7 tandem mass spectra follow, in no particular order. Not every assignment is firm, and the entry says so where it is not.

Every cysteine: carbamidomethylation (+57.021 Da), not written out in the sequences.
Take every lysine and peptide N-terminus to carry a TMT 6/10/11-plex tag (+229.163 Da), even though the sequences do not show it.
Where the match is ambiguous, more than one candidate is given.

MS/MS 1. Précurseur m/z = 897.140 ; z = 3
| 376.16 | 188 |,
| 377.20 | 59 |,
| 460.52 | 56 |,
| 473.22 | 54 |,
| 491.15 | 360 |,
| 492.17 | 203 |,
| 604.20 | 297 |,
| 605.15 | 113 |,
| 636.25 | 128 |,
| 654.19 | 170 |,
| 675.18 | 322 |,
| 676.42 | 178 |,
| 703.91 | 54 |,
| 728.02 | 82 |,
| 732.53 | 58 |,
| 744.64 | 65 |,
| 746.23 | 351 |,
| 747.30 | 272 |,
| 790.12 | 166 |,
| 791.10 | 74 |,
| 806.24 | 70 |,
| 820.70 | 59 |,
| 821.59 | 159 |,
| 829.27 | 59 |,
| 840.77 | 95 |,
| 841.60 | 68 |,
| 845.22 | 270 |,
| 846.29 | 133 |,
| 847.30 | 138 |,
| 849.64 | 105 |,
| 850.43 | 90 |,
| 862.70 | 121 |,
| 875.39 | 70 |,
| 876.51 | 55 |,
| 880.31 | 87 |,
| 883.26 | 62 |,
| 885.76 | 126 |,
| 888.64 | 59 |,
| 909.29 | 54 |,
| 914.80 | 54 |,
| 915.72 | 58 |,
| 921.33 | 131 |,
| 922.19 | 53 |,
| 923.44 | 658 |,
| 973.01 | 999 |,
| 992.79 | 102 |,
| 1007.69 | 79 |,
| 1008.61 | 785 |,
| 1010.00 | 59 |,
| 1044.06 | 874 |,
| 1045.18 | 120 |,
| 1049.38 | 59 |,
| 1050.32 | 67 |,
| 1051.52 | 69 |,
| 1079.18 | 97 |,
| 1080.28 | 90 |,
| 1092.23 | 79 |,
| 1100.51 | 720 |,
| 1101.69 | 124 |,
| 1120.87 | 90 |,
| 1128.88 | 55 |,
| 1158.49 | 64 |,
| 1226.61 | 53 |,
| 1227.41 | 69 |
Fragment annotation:
y1+ +K 376.16
y2+ +D 491.15
y3+ +L 604.20
y5+ +AA 746.23
y6+ +V 845.22
y8+ +GF 1049.38
y12++ 732.53
y19++ 1092.23
b5+ 790.12
b6+ +M 921.33
b9+ +SAF 1226.61
b11++ +NN 728.02
b13++ +DA 820.70
b14++ +G 849.64
b15++ +F 923.44
b19++ 1100.51
y2-H2O+ 473.22
y4+ or y11++ 675.18
y1+ isotope 377.20
y3+ isotope 605.15
b5+ isotope 791.10
y6+ isotope 846.29
b6+ isotope 922.19
Peptide candidates:
* YNALVMSAFNNDAGFVAALDK 0.99
Mods: only the fixed ones
Cleavages seen: 12 of 20

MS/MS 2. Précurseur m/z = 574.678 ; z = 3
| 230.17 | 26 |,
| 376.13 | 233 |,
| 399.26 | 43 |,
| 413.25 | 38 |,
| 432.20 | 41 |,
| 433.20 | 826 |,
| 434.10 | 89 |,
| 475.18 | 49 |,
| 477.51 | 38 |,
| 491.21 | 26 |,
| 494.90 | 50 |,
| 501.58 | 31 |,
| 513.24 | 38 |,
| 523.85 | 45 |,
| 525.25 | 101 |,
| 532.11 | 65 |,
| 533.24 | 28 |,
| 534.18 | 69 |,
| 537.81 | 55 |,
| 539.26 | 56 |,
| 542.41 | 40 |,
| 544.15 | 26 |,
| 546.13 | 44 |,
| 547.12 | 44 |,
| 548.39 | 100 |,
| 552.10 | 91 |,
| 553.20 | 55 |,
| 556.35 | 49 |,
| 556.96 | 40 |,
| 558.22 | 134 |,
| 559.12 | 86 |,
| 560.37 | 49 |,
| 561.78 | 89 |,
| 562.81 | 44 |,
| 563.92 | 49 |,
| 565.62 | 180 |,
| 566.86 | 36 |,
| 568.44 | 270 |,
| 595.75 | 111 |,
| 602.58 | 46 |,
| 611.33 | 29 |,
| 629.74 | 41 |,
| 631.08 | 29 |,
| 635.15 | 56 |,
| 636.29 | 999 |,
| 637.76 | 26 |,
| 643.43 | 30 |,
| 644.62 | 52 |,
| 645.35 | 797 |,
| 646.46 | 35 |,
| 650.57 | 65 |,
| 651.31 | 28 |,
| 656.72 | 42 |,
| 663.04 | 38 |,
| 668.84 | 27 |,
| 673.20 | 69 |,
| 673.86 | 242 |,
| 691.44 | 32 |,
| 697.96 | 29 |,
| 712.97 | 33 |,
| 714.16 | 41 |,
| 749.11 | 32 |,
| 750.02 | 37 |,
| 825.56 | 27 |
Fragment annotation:
y1+ +K 376.13
y2+ +G 433.20
b3+ +AVL 513.24
b7+ 825.56
b9++ +YD 552.10
b10++ +S 595.75
b11++ +V 645.35
b12++ +G 673.86
y8-H2O++ 525.25
b11-H2O++ 636.29
y2+ isotope 434.10
Peptide candidates:
* AVLAAGLYDSVGK 0.98
Mods: only the fixed ones
Cleavages seen: 6 of 12

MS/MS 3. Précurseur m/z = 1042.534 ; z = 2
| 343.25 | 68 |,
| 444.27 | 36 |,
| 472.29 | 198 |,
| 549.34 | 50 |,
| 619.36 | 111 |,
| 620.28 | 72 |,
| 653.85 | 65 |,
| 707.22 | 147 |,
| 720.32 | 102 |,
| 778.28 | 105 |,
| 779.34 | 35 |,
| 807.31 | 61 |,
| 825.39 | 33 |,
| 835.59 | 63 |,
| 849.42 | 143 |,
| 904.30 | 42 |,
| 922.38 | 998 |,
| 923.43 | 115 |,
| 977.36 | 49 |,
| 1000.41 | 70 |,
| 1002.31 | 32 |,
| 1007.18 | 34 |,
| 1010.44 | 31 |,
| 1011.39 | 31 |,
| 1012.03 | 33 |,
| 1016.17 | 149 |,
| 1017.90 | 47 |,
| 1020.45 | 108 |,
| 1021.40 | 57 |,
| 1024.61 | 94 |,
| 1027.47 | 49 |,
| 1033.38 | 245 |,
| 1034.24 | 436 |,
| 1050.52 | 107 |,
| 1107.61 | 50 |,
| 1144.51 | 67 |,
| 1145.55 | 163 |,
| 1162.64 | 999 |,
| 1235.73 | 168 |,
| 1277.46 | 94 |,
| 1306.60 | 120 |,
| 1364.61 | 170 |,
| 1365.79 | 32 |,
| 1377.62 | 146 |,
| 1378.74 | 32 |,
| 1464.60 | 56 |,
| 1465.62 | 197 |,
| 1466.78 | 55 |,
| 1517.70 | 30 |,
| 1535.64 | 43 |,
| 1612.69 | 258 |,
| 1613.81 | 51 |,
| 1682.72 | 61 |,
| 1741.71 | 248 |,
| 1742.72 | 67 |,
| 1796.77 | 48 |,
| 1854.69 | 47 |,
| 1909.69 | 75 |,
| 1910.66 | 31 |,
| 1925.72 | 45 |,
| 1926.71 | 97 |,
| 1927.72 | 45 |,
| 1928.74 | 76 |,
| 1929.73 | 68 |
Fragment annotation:
y4+ 549.34
y5+ +A 620.28
y6+ +S 707.22
y7+ +A 778.28
y8+ +A 849.42
y9+ +Q 977.36
y11+ +QG 1162.64
y12+ +D 1277.46
y13+ +S 1364.61
y14+ +T 1465.62
y15+ +F 1612.69
y16+ +E 1741.71
b1+ +I 343.25
b2+ +E 472.29
b3+ +F 619.36
b4+ +T 720.32
b5+ +S 807.31
b6+ +D 922.38
b7+ +Q 1050.52
b8+ +G 1107.61
b9+ +Q 1235.73
b10+ +A 1306.60
b11+ +A 1377.62
b12+ +S 1464.60
b13+ +A 1535.64
b14+ +F 1682.72
b15+ +N 1796.77
y11-H2O+ 1144.51
y11-NH3+ 1145.55
b6-H2O+ 904.30
b13-H2O+ 1517.70
a2+ 444.27
b6+ isotope 923.43
y13+ isotope 1365.79
b11+ isotope 1378.74
y14+ isotope 1466.78
y15+ isotope 1613.81
y16+ isotope 1742.72
Peptide candidates:
* IEFTSDQGQAASAFNIR 0.99
Mods: only the fixed ones
Cleavages seen: 15 of 16

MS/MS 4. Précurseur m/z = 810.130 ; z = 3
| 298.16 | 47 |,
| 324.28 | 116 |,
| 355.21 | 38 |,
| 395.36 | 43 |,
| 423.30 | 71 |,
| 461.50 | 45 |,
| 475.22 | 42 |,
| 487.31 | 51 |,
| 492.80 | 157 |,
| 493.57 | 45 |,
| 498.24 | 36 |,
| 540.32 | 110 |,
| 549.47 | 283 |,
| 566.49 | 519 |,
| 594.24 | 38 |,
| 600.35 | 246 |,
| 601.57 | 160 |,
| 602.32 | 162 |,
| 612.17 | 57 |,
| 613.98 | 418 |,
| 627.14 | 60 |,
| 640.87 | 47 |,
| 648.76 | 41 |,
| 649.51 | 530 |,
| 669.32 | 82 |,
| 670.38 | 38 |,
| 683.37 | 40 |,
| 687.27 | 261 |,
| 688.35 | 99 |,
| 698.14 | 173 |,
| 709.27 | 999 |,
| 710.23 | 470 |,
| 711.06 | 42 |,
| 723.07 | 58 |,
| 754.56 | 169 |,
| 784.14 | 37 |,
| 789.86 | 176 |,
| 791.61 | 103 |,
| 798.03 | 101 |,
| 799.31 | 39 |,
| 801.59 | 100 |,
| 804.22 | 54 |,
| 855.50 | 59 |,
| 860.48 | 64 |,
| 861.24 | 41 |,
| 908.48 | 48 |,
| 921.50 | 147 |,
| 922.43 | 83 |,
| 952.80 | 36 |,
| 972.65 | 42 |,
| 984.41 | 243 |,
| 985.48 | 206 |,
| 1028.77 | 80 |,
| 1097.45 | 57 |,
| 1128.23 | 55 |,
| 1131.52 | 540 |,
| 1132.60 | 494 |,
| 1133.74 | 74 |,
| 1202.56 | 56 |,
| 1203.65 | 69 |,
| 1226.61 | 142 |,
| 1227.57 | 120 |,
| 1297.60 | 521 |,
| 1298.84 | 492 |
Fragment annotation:
y4+ 475.22
y5+ +H 612.17
y6+ +P 709.27
y6++ 355.21
y8+ +LV 921.50
y10+ +PI 1131.52
y10++ 566.49
y11+ +A 1202.56
y11++ 602.32
y13++ +LE 723.07
b3+ +GTV 487.31
b4+ +I 600.35
b5+ +S 687.27
b7+ +PA 855.50
b8+ +E 984.41
b8++ 492.80
b9+ +L 1097.45
b10+ +E 1226.61
b10++ 613.98
b11+ +A 1297.60
b11++ 649.51
b12++ +P 698.14
b13++ +I 754.56
b15++ +LV 860.48
y5-H2O+ 594.24
b5-H2O+ 669.32
b5-H2O+ isotope 670.38
b5+ isotope 688.35
y6+ isotope 710.23
y8+ isotope 922.43
b10+ isotope 1227.57
Peptide candidates:
* GTVISPAELEAPILVPHTAQR 0.99
Mods: only the fixed ones
Cleavages seen: 13 of 20

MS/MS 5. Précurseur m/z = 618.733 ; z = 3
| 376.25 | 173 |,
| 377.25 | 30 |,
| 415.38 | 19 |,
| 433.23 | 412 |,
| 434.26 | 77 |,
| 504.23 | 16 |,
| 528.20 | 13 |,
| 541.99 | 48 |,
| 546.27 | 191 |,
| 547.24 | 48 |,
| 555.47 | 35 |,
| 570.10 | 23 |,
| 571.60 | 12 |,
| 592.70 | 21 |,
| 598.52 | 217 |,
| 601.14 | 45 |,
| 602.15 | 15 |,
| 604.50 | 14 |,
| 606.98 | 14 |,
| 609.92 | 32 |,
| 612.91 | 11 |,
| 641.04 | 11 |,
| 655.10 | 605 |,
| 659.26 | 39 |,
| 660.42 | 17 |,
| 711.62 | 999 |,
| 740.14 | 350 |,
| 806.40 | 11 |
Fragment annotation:
y1+ +K 376.25
y2+ +G 433.23
y3+ +I 546.27
y4+ +I 659.26
b3+ +LIV 555.47
b9++ 541.99
b10++ +L 598.52
b11++ +I 655.10
b12++ +I 711.62
b13++ +G 740.14
y1+ isotope 377.25
y2+ isotope 434.26
y3+ isotope 547.24
y4+ isotope 660.42
Peptide candidates:
* LIVPNSTAGLIIGK 0.50
* IIVPNSTAGLIIGK 0.50
The sequence fits with Ile and with Leu.

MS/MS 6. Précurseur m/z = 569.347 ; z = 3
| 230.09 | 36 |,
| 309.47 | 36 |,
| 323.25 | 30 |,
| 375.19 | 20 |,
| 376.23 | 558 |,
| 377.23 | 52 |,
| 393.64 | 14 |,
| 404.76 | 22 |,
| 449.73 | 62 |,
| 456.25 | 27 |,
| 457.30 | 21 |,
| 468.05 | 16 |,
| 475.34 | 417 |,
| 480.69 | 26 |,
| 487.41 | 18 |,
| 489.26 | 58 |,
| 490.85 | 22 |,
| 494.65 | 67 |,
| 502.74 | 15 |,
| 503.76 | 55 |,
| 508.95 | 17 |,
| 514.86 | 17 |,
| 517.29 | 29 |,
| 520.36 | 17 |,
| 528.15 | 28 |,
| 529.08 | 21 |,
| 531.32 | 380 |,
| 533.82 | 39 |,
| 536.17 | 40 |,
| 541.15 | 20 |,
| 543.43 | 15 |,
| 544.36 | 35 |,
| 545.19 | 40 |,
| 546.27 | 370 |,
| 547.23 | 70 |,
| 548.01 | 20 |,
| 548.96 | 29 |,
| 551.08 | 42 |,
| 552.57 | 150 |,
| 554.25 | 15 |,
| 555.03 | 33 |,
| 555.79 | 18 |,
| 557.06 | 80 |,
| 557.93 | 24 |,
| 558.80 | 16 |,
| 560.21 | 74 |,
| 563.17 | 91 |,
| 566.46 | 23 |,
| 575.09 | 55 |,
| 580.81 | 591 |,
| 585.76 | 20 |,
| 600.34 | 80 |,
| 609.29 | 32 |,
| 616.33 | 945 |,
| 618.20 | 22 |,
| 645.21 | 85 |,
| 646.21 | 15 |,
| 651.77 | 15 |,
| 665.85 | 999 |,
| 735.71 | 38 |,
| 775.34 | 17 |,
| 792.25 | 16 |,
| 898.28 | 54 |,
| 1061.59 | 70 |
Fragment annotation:
y1+ +K 376.23
y2+ +V 475.34
y3+ +A 546.27
y4+ +V 645.21
y5++ +Y 404.76
b6++ 449.73
b7+ +Y 1061.59
b7++ 531.32
b8++ +V 580.81
b9++ +A 616.33
b10++ +V 665.85
prec-H2O+++ 563.17
y1+ isotope 377.23
y3+ isotope 547.23
y4+ isotope 646.21
Peptide candidates:
* AQLLNEYVAVK 0.99
Mods: only the fixed ones
Cleavages seen: 5 of 10

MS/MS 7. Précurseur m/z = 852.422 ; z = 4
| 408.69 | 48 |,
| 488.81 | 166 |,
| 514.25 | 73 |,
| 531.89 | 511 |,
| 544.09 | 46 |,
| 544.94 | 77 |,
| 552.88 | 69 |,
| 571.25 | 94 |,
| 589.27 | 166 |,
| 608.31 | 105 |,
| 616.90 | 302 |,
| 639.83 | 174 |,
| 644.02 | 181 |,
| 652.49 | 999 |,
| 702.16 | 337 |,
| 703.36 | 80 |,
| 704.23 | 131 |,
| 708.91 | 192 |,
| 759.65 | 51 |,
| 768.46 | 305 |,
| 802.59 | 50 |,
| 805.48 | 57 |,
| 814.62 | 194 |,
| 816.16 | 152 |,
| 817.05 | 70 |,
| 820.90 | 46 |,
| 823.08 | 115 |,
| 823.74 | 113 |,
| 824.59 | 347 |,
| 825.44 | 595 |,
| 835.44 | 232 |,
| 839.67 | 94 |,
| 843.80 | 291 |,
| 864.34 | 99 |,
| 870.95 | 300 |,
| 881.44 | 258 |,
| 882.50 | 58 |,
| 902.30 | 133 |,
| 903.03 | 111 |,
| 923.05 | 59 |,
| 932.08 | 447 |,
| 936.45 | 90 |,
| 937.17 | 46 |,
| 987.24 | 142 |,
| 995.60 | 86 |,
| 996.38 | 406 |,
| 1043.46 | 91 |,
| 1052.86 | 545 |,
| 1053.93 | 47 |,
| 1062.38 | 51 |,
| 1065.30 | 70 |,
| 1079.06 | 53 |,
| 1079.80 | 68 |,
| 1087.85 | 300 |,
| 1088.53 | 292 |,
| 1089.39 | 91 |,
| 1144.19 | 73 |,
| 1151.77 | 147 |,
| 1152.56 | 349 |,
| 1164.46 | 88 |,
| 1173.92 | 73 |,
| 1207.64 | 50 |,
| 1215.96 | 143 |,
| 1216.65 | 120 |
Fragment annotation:
y9+ 1062.38
y9++ 531.89
y10++ +D 589.27
y11++ +T 639.83
y15++ 881.44
y16++ +T 932.08
y17++ +Q 996.38
y18++ +L 1052.86
y19++ +A 1087.85
y20++ +Q 1152.56
y21++ +Q 1215.96
b3+ +GNL 514.25
b4+ +G 571.25
b9++ 616.90
b10++ +A 652.49
b15++ 936.45
b17++ +QE 1065.30
y16-H2O++ 923.05
y19-H2O++ 1079.06
b14-H2O++ 870.95
y18+++ or b5+ 702.16
y20+++ or y13++ 768.46
Peptide candidates:
* GNLGMNCQQALQTLIQETDPGADYRIDR 0.99
Mods: only the fixed ones
Cleavages seen: 13 of 27

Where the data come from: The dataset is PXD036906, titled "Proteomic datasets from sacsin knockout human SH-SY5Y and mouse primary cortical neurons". Derived from Mus musculus. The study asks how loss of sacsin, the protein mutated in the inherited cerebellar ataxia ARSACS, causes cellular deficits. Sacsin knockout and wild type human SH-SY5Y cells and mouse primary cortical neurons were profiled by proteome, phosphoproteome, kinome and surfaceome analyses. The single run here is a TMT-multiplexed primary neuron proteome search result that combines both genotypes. The digesting enzyme was trypsin. The peptide ions were fragmented by CID. Fragments were measured at unit resolution, so match them within 0.5 m/z.